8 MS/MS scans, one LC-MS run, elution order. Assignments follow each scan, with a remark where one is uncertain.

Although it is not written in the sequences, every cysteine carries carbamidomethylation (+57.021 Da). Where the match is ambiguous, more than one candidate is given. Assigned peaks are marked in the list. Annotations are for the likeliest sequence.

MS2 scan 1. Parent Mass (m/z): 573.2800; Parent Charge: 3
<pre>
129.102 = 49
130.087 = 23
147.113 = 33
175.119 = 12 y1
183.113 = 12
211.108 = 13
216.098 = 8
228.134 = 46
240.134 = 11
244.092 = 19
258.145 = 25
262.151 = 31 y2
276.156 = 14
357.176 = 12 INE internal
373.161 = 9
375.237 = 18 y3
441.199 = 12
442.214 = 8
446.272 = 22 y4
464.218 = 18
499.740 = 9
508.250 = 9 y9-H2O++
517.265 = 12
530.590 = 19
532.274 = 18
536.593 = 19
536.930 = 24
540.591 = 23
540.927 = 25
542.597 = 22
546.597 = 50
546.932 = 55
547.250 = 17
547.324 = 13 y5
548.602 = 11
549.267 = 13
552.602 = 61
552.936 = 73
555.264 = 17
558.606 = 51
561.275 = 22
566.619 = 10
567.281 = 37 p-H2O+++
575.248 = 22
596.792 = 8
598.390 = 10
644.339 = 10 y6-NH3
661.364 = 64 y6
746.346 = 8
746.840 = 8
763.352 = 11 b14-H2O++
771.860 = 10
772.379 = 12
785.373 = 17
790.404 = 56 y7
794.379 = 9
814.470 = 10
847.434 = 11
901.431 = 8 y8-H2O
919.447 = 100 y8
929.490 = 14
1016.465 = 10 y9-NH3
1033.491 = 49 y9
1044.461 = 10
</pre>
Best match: [Carbamyl]-N[Deamidated]PTSKINEENTAISR
Probability correct: 0.65
Alternatives: [Carbamyl]-NPTSKINEENTAISR as its M+1 isotope, 0.20; [Carbamyl]-NPTSKIN[Deamidated]EENTAISR, 0.05

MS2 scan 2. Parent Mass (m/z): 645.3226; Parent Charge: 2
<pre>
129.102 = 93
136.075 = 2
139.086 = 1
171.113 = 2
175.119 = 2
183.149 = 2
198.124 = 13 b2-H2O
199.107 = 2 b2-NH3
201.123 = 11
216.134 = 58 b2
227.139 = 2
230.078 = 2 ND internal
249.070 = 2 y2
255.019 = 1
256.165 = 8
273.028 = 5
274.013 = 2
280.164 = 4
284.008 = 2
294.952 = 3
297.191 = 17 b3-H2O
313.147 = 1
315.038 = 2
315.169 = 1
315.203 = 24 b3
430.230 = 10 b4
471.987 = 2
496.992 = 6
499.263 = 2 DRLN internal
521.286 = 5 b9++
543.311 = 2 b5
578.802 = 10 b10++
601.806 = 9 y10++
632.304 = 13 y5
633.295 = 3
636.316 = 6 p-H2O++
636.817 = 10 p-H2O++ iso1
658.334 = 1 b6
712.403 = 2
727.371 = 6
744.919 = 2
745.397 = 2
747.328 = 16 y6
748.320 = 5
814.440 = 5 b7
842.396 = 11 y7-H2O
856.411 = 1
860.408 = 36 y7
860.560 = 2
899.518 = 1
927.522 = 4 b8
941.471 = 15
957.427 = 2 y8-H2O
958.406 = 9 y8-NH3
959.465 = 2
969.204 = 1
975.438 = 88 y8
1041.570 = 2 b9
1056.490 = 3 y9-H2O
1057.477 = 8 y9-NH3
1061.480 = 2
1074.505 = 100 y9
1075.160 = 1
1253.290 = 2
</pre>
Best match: SKVDLDRLNDD
Probability correct: 0.99

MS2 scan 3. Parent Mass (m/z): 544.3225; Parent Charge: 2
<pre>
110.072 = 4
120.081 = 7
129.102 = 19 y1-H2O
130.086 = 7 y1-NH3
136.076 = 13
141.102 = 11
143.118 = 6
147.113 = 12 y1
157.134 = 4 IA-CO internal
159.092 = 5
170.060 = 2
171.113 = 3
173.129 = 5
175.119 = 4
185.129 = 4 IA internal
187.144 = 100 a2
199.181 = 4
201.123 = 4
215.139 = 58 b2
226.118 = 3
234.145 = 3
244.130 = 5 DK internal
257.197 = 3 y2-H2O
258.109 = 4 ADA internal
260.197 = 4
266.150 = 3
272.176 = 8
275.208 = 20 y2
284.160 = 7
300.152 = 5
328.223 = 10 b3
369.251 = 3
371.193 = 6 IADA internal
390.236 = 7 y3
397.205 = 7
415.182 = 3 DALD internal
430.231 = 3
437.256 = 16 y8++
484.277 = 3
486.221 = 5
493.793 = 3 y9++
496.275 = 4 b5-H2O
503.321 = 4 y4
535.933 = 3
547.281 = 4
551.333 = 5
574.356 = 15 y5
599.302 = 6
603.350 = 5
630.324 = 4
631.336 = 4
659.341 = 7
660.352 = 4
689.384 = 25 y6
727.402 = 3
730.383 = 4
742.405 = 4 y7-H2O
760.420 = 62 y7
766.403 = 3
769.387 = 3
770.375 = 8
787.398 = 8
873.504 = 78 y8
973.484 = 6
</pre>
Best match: TLIADALDKK
Probability correct: 0.99

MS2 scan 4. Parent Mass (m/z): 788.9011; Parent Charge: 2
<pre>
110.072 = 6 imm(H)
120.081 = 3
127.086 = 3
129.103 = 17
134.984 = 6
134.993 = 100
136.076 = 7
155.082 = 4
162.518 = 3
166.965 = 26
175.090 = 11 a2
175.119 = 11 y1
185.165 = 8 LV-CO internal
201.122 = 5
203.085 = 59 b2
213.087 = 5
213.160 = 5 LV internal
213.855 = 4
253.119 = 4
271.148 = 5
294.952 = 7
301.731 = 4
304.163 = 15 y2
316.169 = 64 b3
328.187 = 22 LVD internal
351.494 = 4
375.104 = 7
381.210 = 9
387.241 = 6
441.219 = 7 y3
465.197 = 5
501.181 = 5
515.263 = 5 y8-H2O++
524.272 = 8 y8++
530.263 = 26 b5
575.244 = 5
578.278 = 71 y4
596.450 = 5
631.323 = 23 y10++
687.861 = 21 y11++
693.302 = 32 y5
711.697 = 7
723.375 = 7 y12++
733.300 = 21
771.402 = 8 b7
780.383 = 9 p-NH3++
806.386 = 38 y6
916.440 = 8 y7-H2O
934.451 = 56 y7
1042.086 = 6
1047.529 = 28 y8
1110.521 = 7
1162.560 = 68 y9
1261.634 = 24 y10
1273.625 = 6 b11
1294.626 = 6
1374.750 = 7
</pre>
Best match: MALVDIQLDHHER
Probability correct: 0.99

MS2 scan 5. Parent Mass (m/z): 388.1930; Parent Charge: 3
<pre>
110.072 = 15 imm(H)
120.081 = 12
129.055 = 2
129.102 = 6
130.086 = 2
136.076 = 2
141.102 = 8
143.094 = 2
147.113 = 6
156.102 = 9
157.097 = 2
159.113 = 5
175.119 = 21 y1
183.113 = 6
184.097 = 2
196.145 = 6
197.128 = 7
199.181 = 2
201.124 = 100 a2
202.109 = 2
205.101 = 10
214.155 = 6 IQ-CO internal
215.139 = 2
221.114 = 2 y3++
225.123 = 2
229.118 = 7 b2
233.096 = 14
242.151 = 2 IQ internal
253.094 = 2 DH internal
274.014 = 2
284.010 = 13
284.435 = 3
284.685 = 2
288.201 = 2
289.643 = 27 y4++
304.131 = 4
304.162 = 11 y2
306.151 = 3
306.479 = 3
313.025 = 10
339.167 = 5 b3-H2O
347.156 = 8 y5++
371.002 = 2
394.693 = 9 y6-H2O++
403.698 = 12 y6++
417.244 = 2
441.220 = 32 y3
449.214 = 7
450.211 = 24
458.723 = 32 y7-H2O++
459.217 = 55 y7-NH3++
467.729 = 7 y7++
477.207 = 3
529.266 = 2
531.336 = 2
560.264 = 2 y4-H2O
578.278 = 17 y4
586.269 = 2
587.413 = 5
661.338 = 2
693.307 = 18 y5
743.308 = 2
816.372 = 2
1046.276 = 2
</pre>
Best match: DIQLDHHER
Probability correct: 0.99

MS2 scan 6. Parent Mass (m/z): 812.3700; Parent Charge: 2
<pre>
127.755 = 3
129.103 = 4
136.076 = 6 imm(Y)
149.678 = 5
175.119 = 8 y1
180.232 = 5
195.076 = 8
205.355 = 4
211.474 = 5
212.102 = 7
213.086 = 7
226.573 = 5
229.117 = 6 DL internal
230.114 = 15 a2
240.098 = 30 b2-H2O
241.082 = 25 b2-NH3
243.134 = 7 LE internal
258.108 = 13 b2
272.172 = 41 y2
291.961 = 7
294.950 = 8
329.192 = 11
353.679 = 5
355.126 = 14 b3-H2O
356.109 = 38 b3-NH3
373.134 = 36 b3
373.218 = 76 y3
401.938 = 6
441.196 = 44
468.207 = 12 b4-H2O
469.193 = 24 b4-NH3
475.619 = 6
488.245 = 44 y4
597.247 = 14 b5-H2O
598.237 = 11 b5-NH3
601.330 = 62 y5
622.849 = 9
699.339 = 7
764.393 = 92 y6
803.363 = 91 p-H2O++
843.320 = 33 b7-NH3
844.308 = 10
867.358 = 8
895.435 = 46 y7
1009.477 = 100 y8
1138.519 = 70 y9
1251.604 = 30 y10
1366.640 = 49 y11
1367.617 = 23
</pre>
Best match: QEDLENMYLDTPR
Probability correct: 0.99

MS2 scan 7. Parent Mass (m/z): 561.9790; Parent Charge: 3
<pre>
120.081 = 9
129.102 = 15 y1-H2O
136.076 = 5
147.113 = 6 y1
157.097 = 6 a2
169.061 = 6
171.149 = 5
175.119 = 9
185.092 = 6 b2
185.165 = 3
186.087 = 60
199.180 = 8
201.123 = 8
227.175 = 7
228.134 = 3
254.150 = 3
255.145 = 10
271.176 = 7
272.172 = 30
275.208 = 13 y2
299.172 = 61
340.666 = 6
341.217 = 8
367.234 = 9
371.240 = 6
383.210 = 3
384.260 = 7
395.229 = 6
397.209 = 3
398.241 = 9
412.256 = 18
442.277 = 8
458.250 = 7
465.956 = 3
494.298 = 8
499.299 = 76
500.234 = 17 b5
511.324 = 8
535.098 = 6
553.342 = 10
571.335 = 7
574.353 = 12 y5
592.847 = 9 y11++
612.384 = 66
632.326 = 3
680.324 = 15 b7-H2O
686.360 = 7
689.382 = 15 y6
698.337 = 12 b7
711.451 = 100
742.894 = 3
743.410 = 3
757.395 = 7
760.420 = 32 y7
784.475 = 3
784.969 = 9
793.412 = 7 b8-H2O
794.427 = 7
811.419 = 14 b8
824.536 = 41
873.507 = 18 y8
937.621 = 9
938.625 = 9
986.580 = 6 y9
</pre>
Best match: PSVTDPTLIADALDKK
Probability correct: 0.99

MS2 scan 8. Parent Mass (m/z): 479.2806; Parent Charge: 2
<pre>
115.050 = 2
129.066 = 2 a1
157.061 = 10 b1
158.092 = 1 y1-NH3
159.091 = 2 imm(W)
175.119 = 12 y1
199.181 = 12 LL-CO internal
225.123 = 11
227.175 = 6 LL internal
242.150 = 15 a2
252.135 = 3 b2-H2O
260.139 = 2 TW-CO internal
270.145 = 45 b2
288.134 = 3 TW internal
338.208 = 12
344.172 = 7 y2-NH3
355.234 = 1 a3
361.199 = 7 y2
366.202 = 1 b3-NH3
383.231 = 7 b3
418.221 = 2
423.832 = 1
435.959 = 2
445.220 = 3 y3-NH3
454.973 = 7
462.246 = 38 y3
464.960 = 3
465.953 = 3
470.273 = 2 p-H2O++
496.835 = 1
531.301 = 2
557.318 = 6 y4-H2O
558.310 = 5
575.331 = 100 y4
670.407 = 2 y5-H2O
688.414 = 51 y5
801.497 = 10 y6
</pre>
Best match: [Acetyl]-NLLLTWR
Probability correct: 0.80
Alternatives: [Acetyl]-NIILTWR, 0.15

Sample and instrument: Source organism: Homo sapiens. The fragmentation method was HCD.